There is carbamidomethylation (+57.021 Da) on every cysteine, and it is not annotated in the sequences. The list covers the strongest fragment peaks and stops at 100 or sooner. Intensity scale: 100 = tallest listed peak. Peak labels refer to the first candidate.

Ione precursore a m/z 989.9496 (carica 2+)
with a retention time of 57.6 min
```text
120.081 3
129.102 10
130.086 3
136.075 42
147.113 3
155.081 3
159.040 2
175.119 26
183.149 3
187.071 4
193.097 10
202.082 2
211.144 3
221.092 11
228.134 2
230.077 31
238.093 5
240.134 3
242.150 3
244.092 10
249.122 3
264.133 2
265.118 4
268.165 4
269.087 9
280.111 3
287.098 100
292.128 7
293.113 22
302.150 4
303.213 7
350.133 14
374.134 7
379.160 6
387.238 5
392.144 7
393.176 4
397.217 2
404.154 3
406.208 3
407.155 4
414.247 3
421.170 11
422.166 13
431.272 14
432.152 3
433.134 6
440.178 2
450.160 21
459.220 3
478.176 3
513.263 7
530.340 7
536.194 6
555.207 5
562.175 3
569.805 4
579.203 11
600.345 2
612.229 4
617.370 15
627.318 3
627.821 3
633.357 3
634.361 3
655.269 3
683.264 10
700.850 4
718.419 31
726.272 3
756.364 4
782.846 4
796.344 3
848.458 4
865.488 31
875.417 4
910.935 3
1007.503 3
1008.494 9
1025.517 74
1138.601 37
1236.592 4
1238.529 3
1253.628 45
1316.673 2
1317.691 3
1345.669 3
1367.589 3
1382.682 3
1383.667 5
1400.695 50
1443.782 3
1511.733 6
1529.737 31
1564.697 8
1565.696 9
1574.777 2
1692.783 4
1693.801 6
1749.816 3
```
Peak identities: 175.119 [y(1) +R], 303.213 [y(2) +K], 431.272 [y(3) +Q], 530.340 [y(4) +V], 617.370 [y(5) +S], 718.419 [y(6) +T], 865.488 [y(7) +F], 1025.517 [y(8) +C], 513.263 [y(8)++], 1138.601 [y(9) +I], 569.805 [y(9)++], 1253.628 [y(10) +D], 627.318 [y(10)++], 1400.695 [y(11) +F], 700.850 [y(11)++], 1529.737 [y(12) +E], 1749.816 [y(14) +GY], 875.417 [y(14)++], 910.935 [y(15)++ +A], 159.040 [b(1) +[+43.0058]-D], 230.077 [b(2) +A], 287.098 [b(3) +G], 450.160 [b(4) +Y], 579.203 [b(5) +E], 726.272 [b(6) +F], 414.247 [y(3)-NH3], 600.345 [y(5)-NH3], 848.458 [y(7)-NH3], 1007.503 [y(8)-H2O], 1008.494 [y(8)-NH3], 1236.592 [y(10)-NH3], 1382.682 [y(11)-H2O], 1383.667 [y(11)-NH3], 1511.733 [y(12)-H2O], 756.364 [y(12)-H2O++], 269.087 [b(3)-H2O], 432.152 [b(4)-H2O], 202.082 [a(2)], 422.166 [a(4)], 193.097 [int(GY-CO)], 221.092 [int(GY)], 228.134 [int(VQ)], 249.122 [int(FT)], 265.118 [int(YE-CO)], 292.128 [int(AGY)], 293.113 [int(YE)], 350.133 [int(GYE)], 374.134 [int(EFD-H2O)], 392.144 [int(EFD)], 421.170 [int(AGYE)], 440.178 [int(YEF)], 555.207 [int(YEFD)], 120.081 [imm(F)], 136.075 [imm(Y)], 627.821 [y(10)++ isotope]
Peptide call: [+43.0058]-DAGYEFDICFTSVQKR (prob. 0.99)
Error: -2.2 ppm
Share of listed intensity explained: 81%
Cleavages seen: 15 of 15
Source protein: Phosphoglycerate mutase 1 (PGAM1, P18669)
Residues: 47-62
Organism: Homo sapiens
Residues the ladder does not order: none

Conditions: Sample from Homo sapiens. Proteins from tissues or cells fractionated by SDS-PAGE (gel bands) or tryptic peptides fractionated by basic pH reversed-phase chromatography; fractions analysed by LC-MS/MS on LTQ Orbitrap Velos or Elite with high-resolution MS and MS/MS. Sample conditions: clinical group: histologically normal; time: fetal; material: testis; extract: basic reversed-phase peptide fractionation; method: basic reversed-phase fractionation, LTQ Orbitrap Elite; fraction: 06. The protease used was trypsin. Peptide fragmentation: HCD.